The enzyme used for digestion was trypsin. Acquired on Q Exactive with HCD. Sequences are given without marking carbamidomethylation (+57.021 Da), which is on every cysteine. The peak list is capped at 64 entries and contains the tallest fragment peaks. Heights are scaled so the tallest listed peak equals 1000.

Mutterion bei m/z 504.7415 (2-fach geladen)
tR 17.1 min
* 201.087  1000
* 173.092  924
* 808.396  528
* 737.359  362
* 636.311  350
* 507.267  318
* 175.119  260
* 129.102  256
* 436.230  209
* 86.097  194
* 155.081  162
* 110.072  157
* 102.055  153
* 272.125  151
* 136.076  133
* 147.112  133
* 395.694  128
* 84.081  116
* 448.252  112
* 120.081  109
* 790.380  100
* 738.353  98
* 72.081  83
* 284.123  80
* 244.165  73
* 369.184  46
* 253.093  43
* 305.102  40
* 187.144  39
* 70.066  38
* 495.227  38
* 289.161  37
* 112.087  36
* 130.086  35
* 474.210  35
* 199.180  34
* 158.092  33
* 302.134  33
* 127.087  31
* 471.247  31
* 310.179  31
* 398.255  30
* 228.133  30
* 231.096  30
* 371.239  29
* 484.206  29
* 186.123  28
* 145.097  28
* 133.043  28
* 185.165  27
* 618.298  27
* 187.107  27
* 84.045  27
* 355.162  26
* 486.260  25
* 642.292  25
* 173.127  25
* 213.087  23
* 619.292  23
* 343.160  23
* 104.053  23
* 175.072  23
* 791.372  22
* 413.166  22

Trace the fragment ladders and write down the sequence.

The 2+ precursor ion, m/z 504.7415, has neutral mass 1007.468 Da.

y ladder as read from the C-terminus, with water plus a proton (19.018) as the base:
y1 175.119: +156.101 = R
y2 289.161: +114.042 = N
y3 436.230: +147.069 = F
y4 507.267: +71.037 = A
y5 636.311: +129.044 = E
y6 737.359: +101.048 = T
y7 808.396: +71.037 = A
From the end of the y ladder to the whole peptide (MH+): 200.08 = a gap that may be A + E (this step gives no order)

b ions in order from the N-terminus, measured from a proton (1.007):
b2 201.087: +200.080 = a gap that may be A + E (this step gives no order)
b3 272.125: +71.038 = A

So far the sequence reads <gap 200.080>ATEAFNR, with masses in place of the unread parts.

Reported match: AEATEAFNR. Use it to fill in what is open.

200.080 Da is AE, whose residues add up to 200.080.
The whole peptide comes to 1007.467 Da, against 1007.468 measured.

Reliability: near certain
Marked peaks:
84.045  imm. E-H2O
102.055  imm. E
112.087  imm. R-NH3
120.081  imm. F
158.092  y(1)-NH3
173.092  a(2)
175.119  y(1)
201.087  b(2)
213.087  int(TE-H2O)
231.096  int(TE)
272.125  b(3)
284.123  int(EAT-H2O)
289.161  y(2)
302.134  int(EAT)
355.162  b(4)-H2O
369.184  y(6)^2
395.694  y(7)-H2O^2
436.230  y(3)
484.206  b(5)-H2O
507.267  y(4)
618.298  y(5)-H2O
636.311  y(5)
737.359  y(6)
790.380  y(7)-H2O
791.372  y(7)-NH3
808.396  y(7)